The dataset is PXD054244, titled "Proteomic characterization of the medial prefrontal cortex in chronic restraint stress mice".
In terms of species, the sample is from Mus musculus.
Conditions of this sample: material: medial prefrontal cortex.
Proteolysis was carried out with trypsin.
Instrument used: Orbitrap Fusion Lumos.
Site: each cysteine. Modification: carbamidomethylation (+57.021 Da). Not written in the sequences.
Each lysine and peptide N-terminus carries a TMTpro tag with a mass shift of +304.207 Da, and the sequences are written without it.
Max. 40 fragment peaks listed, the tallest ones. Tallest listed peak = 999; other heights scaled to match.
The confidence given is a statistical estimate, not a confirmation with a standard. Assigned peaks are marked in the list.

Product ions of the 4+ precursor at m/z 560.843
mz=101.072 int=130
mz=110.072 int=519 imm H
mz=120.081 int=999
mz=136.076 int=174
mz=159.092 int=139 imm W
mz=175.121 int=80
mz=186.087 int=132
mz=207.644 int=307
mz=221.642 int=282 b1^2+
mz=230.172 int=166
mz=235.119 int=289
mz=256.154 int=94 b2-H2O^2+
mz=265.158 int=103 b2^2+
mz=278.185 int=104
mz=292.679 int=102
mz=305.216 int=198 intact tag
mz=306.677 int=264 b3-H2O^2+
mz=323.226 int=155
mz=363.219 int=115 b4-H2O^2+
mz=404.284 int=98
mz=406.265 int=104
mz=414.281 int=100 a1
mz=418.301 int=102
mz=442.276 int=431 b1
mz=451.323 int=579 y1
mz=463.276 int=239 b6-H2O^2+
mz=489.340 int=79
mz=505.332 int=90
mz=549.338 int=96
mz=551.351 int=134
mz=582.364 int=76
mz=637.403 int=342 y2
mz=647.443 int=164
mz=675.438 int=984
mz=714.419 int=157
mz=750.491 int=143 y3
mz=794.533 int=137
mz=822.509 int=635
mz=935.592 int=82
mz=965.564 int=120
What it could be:
1) HSTLISIPHSLLWK, 90%
Backbone bonds with an ion: 5 of 13
From protein: BTB/POZ domain-containing protein KCTD16 (Kctd16, Q5DTY9)
Taxon: Mus musculus